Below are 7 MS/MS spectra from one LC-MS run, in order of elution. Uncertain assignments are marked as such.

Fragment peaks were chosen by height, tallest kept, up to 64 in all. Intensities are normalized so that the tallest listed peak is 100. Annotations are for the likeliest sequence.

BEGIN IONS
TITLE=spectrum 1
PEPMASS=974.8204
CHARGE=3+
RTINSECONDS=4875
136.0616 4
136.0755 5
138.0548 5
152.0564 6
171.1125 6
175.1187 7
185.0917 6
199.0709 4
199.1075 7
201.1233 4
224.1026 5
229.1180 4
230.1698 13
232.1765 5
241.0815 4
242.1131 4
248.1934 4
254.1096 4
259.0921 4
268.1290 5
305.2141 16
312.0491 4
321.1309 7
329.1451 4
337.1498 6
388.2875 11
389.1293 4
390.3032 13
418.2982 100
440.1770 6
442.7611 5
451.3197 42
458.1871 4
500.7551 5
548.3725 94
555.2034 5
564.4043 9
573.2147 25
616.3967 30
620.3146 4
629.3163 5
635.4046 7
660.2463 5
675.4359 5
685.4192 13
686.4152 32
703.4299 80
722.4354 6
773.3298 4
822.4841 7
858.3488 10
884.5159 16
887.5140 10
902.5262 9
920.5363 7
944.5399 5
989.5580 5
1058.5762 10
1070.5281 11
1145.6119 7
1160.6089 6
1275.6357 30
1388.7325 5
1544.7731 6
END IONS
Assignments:
m/z 451.3197: y1 +K(tmtpro)
m/z 548.3725: y2 +P
m/z 635.4046: y3 +S
m/z 722.4354: y4 +S
m/z 920.5363: y6 +PT
m/z 418.2982: b1 +(tmtpro)-L
m/z 616.3967: b3 +PT
m/z 703.4299: b4 +S
m/z 887.5140: b6 +PS
m/z 944.5399: b7 +G
m/z 1160.6089: b9 +SE
m/z 1275.6357: b10 +D
m/z 1388.7325: b11 +L
m/z 902.5262: y6-H2O
m/z 989.5580: y7-H3PO4
m/z 685.4192: b4-H2O
m/z 1544.7731: b13-H2O
m/z 390.3032: a1
m/z 675.4359: a4
m/z 171.1125: internal PT-CO
m/z 185.0917: internal SP
m/z 199.1075: internal PT
m/z 201.1233: internal LS
m/z 224.1026: internal PSG-H2O
m/z 229.1180: internal DL
m/z 242.1131: internal PSG
m/z 329.1451: internal SPSG
m/z 389.1293: internal GSED
m/z 458.1871: internal PSGSE
m/z 573.2147: internal PSGSED
m/z 305.2141: intact tag
Proposed peptides:
  (tmtpro)-LPTSPSGSEDLSSVSSS(ph)PTSSPK(tmtpro) | 70%
  (tmtpro)-LPTSPSGSEDLSSVS(ph)SSPTSSPK(tmtpro) | 5%
  (tmtpro)-LPTSPSGSEDLSSVSS(ph)SPTSSPK(tmtpro) | 5%
  (tmtpro)-LPTSPSGSEDLSS(ph)VSSSPTSSPK(tmtpro) | 5%
Source protein: KAT8 regulatory NSL complex subunit 3 (Kansl3, A2RSY1)

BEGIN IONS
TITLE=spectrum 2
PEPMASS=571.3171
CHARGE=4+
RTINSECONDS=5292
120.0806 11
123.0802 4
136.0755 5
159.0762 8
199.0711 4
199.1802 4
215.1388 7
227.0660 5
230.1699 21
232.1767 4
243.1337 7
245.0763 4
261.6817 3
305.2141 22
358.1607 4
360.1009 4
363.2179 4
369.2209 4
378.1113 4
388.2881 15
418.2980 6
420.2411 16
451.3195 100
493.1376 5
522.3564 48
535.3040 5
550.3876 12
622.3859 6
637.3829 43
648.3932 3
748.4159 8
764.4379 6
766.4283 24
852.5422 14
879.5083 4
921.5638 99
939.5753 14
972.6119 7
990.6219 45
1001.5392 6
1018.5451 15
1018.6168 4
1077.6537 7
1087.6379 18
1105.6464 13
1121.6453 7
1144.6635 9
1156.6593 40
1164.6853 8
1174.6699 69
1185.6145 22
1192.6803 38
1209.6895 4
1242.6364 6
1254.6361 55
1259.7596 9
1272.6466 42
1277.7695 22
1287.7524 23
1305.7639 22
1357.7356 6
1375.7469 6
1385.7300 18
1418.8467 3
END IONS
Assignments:
m/z 451.3195: y1 +K(tmtpro)
m/z 522.3564: y2 +A
m/z 261.6817: y2++
m/z 637.3829: y3 +D
m/z 766.4283: y4 +E
m/z 879.5083: y5 +L
m/z 420.2411: b1 +(tmtpro)-D
m/z 852.5422: b2 +K(tmtpro)
m/z 748.4159: y4-H2O
m/z 921.5638: b3-H3PO4
m/z 1001.5392: b3-H2O
m/z 1018.6168: b4-H3PO4
m/z 1105.6464: b5-H3PO4
m/z 1185.6145: b5-H2O
m/z 1192.6803: b6-H3PO4
m/z 1272.6466: b6-H2O
m/z 1305.7639: b7-H3PO4
m/z 1385.7300: b7-H2O
m/z 1418.8467: b8-H3PO4
m/z 215.1388: internal LE-CO
m/z 227.0660: internal ED-H2O
m/z 243.1337: internal LE
m/z 245.0763: internal ED
m/z 358.1607: internal LED
m/z 305.2141: intact tag
Proposed peptides:
  (tmtpro)-DK(tmtpro)S(ph)PSSLLEDAK(tmtpro) | 65%
  (tmtpro)-DK(tmtpro)SPS(ph)SLLEDAK(tmtpro) | 30%
Source protein: Tyrosine-protein kinase ABL2 (Abl2, Q4JIM5)

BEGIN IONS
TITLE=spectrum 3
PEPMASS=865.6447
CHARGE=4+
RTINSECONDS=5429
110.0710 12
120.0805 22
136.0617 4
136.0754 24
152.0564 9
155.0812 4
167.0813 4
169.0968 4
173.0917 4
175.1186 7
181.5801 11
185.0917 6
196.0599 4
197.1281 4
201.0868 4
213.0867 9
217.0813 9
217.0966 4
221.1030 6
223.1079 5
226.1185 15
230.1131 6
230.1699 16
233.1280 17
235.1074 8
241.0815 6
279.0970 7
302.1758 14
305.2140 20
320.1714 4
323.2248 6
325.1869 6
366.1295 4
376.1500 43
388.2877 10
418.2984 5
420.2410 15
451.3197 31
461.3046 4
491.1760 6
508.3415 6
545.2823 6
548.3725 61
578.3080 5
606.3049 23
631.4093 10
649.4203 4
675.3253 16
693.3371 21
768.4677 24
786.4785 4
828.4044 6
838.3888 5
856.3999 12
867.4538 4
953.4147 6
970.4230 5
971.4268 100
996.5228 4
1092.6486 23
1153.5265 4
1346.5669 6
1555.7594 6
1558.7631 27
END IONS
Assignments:
m/z 451.3197: y1 +K(tmtpro)
m/z 548.3725: y2 +P
m/z 420.2410: b1 +(tmtpro)-D
m/z 606.3049: b3 +GE
m/z 693.3371: b4 +S
m/z 856.3999: b5 +Y
m/z 971.4268: b6 +D
m/z 1346.5669: b9 +PYD
m/z 631.4093: y3-H3PO4
m/z 768.4677: y4-H3PO4
m/z 1092.6486: y7-H3PO4
m/z 675.3253: b4-H2O
m/z 838.3888: b5-H2O
m/z 953.4147: b6-H2O
m/z 578.3080: a3
m/z 828.4044: a5
m/z 173.0917: internal EA-CO
m/z 185.0917: internal DP-CO
m/z 201.0868: internal EA
m/z 213.0867: internal DP
m/z 217.0813: internal ES
m/z 217.0966: internal FS-H2O
m/z 226.1185: internal PQ
m/z 230.1131: internal TQ
m/z 235.1074: internal FS
m/z 279.0970: internal YD
m/z 325.1869: internal PQV
m/z 366.1295: internal SYD
m/z 376.1500: internal YDP
m/z 491.1760: internal DPYD
m/z 110.0710: imm. H
m/z 120.0805: imm. F
m/z 136.0754: imm. Y
m/z 305.2140: intact tag
Proposed peptides:
  (tmtpro)-DGESYDPYDFSEAETQMPQVHT(ph)PK(tmtpro) | 45%
  (tmtpro)-DGESYDPYDFS(ph)EAETQMPQVHTPK(tmtpro) | 30%
  (tmtpro)-DGESYDPYDFSEAET(ph)QMPQVHTPK(tmtpro) | 15%
Source protein: DNA replication licensing factor MCM3 (Mcm3, P25206)

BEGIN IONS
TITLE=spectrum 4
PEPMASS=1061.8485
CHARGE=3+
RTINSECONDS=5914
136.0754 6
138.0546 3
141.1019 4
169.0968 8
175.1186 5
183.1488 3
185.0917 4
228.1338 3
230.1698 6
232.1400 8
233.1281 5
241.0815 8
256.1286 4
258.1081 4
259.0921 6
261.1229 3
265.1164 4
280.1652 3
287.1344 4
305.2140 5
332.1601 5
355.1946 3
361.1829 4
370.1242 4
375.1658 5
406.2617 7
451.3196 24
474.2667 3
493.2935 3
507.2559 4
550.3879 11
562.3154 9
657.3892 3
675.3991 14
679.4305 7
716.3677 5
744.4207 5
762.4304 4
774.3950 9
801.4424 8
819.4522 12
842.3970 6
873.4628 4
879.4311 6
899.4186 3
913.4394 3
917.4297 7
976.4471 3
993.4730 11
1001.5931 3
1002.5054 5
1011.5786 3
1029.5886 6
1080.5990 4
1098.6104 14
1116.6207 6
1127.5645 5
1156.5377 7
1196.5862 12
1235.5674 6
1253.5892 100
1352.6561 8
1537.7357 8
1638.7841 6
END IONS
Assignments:
m/z 175.1186: y1 +R
m/z 232.1400: y2 +G
m/z 361.1829: y3 +E
m/z 474.2667: y4 +L
m/z 716.3677: y6 +NQ
m/z 879.4311: y7 +Y
m/z 993.4730: y8 +N
m/z 1156.5377: y9 +Y
m/z 1253.5892: y10 +P
m/z 1352.6561: y11 +V
m/z 1537.7357: y13 +GQ
m/z 1638.7841: y14 +T
m/z 406.2617: b1 +(tmtpro)-T
m/z 493.2935: b2 +S
m/z 917.4297: b6
m/z 1127.5645: b8 +PL
m/z 976.4471: y8-NH3
m/z 1235.5674: y10-H2O
m/z 562.3154: b3-H3PO4
m/z 675.3991: b4-H3PO4
m/z 762.4304: b5-H3PO4
m/z 842.3970: b5-H2O
m/z 819.4522: b6-H3PO4
m/z 899.4186: b6-H2O
m/z 1029.5886: b8-H3PO4
m/z 1116.6207: b9-H3PO4
m/z 1196.5862: b9-H2O
m/z 141.1019: internal PA-CO
m/z 169.0968: internal PA
m/z 185.0917: internal SP
m/z 228.1338: internal QV
m/z 233.1281: internal PY-CO
m/z 256.1286: internal SPA
m/z 261.1229: internal PY
m/z 265.1164: internal YT
m/z 287.1344: internal TGQ
m/z 332.1601: internal PAY
m/z 355.1946: internal ISGP
m/z 375.1658: internal PYN
m/z 136.0754: imm. Y
m/z 305.2140: intact tag
Proposed peptides:
  (tmtpro)-TSS(ph)ISGPLSPAYTGQVPYNYNQLEGR | 95%
Modified residues: a TMTpro tag on the N-terminus and phosphorylation on S3; Explained intensity: 70%; Source protein: Isoform 2 of Spectrin beta chain, non-erythrocytic 1 (Sptbn1, Q62261-2)

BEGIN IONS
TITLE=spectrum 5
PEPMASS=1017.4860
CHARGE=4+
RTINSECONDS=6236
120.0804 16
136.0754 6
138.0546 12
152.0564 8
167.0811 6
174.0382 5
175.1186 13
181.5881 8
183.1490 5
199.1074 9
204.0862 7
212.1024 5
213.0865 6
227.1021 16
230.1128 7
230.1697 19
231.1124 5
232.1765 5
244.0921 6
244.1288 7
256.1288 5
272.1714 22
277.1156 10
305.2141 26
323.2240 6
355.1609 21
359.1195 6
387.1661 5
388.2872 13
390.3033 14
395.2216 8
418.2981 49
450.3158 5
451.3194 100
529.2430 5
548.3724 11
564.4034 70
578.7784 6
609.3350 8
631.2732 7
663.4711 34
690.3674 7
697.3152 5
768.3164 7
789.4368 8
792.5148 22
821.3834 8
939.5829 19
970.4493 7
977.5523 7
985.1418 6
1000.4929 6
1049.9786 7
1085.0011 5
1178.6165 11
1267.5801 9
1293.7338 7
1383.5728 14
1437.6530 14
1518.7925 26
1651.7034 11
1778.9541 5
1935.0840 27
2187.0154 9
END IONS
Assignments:
m/z 451.3194: y1 +K(tmtpro)
m/z 564.4034: y2 +I
m/z 663.4711: y3 +V
m/z 792.5148: y4 +E
m/z 939.5829: y5 +F
m/z 1293.7338: y8 +PEQ
m/z 1383.5728: b8
m/z 690.3674: b3-H3PO4
m/z 789.4368: b4-H3PO4
m/z 395.2216: b4-H3PO4++
m/z 970.4493: b5-H3PO4
m/z 529.2430: b6-H3PO4++
m/z 578.7784: b7-H3PO4++
m/z 355.1609: internal PEQ
m/z 359.1195: internal QDD
m/z 631.2732: internal PEQFE
m/z 120.0804: imm. F
m/z 305.2141: intact tag
Proposed peptides:
  (tmtpro)-RC(cam)S(ph)VT(ph)SVESTVSSGTQTAIQDDPEQFEVIK(tmtpro) | 45%
  (tmtpro)-RC(cam)S(ph)VTS(ph)VESTVSSGTQTAIQDDPEQFEVIK(tmtpro) | 40%
Source protein: Brefeldin A-inhibited guanine nucleotide-exchange protein 2 (Arfgef2, A2A5R2)

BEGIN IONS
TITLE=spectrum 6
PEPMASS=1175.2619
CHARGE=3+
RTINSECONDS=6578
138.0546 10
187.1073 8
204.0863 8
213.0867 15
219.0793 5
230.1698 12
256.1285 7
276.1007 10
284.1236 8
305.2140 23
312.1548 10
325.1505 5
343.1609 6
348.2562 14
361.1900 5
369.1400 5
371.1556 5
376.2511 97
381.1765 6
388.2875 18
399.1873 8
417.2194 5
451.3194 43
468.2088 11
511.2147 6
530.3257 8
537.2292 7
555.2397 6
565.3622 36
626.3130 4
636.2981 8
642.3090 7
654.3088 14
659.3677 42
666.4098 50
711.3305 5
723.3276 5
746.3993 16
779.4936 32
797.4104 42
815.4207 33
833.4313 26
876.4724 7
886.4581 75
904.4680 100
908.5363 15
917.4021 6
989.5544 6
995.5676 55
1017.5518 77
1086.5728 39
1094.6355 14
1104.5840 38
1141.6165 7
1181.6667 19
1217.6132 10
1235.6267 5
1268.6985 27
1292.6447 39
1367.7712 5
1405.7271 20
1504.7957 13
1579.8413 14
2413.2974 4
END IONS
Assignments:
m/z 451.3194: y1 +K(tmtpro)
m/z 565.3622: y2 +N
m/z 666.4098: y3 +T
m/z 779.4936: y4 +L
m/z 908.5363: y5 +E
m/z 995.5676: y6 +S
m/z 1094.6355: y7 +V
m/z 1181.6667: y8 +S
m/z 1268.6985: y9 +S
m/z 1367.7712: y10 +V
m/z 1579.8413: y12 +PD
m/z 376.2511: b1 +(tmtpro)-A
m/z 530.3257: b3 +PG
m/z 659.3677: b4 +E
m/z 746.3993: b5 +S
m/z 833.4313: b6 +S
m/z 904.4680: b7 +A
m/z 1017.5518: b8 +I
m/z 1104.5840: b9 +S
m/z 1235.6267: b10 +M
m/z 1292.6447: b11 +G
m/z 1405.7271: b12 +I
m/z 1504.7957: b13 +V
m/z 815.4207: b6-H2O
m/z 886.4581: b7-H2O
m/z 1086.5728: b9-H2O
m/z 1217.6132: b10-H2O
m/z 348.2562: a1
m/z 876.4724: a7
m/z 989.5544: a8
m/z 187.1073: internal VS
m/z 213.0867: internal PD
m/z 219.0793: internal SM
m/z 276.1007: internal SMG
m/z 284.1236: internal PGE
m/z 312.1548: internal PDV
m/z 371.1556: internal PGES
m/z 399.1873: internal PDVS
m/z 305.2140: intact tag
Proposed peptides:
  (tmtpro)-APGESSAISMGIVSVSS(ph)PDVSSVSELTNK(tmtpro) | 75%
  (tmtpro)-APGESSAISMGIVSVS(ph)SPDVSSVSELTNK(tmtpro) | 15%
  (tmtpro)-APGESSAISMGIVS(ph)VSSPDVSSVSELTNK(tmtpro) | 10%
Source protein: E3 ubiquitin-protein ligase HECTD1 (Hectd1, Q69ZR2)

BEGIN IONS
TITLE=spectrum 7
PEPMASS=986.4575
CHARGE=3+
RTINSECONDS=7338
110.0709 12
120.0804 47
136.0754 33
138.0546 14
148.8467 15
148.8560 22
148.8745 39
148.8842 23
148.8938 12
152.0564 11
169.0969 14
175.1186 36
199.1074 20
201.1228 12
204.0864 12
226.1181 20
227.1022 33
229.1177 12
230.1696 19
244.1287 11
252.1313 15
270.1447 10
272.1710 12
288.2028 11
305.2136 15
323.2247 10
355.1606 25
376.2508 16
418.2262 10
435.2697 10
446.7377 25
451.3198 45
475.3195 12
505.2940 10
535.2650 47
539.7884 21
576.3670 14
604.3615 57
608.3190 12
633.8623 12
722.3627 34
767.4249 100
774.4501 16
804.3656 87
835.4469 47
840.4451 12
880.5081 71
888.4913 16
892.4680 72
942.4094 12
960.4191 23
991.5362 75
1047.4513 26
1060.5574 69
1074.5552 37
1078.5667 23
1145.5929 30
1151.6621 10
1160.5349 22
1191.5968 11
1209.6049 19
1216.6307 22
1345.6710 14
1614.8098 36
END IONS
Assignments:
m/z 175.1186: y1 +R
m/z 288.2028: y2 +L
m/z 535.2650: y4 +SC(cam)
m/z 804.3656: y7 +PGD
m/z 608.3190: b3 +(tmtpro)-SES
m/z 722.3627: b5 +GG
m/z 835.4469: b6 +L
m/z 892.4680: b7 +G
m/z 991.5362: b8 +V
m/z 1078.5667: b9 +S
m/z 1209.6049: b10 +M
m/z 960.4191: y9-H3PO4
m/z 1047.4513: y10-H3PO4
m/z 1160.5349: y11-H3PO4
m/z 1060.5574: b9-H2O
m/z 1191.5968: b10-H2O
m/z 226.1181: internal GVS-H2O
m/z 244.1287: internal GVS
m/z 136.0754: imm. Y
m/z 305.2136: intact tag
Proposed peptides:
  (tmtpro)-SESGGLGVSMVEYVLSSS(ph)PGDSC(cam)LR | 80%
  (tmtpro)-SESGGLGVSMVEYVLSS(ph)SPGDSC(cam)LR | 15%
Source protein: Pumilio homolog 1 (Pum1, Q80U78)

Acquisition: The material is from Mus musculus. Digest: trypsin. Spectrometer: Orbitrap Fusion Lumos.